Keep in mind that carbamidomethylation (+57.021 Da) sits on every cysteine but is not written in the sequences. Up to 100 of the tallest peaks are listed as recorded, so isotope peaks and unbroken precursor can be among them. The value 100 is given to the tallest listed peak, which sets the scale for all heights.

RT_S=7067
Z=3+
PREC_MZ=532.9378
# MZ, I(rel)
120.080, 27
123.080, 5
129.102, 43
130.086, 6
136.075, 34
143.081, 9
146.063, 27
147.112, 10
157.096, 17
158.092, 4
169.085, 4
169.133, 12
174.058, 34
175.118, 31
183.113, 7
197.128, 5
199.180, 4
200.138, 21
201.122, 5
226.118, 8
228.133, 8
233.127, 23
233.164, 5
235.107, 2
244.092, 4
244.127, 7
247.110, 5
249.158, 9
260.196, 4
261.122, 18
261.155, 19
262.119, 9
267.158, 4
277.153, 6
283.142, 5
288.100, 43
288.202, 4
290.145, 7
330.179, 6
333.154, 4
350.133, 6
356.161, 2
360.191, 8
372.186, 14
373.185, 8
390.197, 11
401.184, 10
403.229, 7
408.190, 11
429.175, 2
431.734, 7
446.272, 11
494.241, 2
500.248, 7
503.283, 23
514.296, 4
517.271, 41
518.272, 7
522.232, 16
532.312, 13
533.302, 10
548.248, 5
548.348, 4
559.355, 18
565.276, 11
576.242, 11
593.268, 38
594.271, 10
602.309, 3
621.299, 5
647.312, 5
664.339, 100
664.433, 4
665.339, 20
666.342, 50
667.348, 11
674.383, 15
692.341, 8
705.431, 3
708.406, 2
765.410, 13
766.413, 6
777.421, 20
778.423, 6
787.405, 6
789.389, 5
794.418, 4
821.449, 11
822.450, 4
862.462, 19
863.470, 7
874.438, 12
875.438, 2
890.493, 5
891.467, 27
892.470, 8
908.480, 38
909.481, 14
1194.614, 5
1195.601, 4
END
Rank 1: (carb)-VPYFNAPVYLENK
Confidence: 99%
Chemical formula: C76H109N17O21
Calculated monoisotopic mass: 1595.7984 Da
Matched intensity: 32%
Protein match: H/ACA ribonucleoprotein complex subunit 1 (GAR1, Q9NY12)
Residues: 95-107
Protein's organism: Homo sapiens
Assignments:
y1 +K	147.112
y2 +N	261.155
y3 +E	390.197
y4 +L	503.283
y5 +Y	666.342
y6 +V	765.410
y7 +P	862.462
y7++	431.734
y10 +FNA	1194.614
b1 +(carb)-V	143.081
y1-H2O	129.102
y1-NH3	130.086
y2-NH3	244.127
y3-H2O	372.186
internal FNA	333.154
internal PVY	360.191
internal PYF	408.190
internal PYFN	522.232
internal PYFNA	593.268
imm. F	120.080
imm. Y	136.075
internal PYFNA 13C	594.271
y5 13C	667.348
y6 13C	766.413
y7 13C	863.470

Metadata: Organism: Homo sapiens. Conditions of this sample: run type: fraction series; strain: HEK293; material: cells; dose: 1 mg peptide; fraction: 01. The digest was prepared with trypsin. Fragmentation by HCD.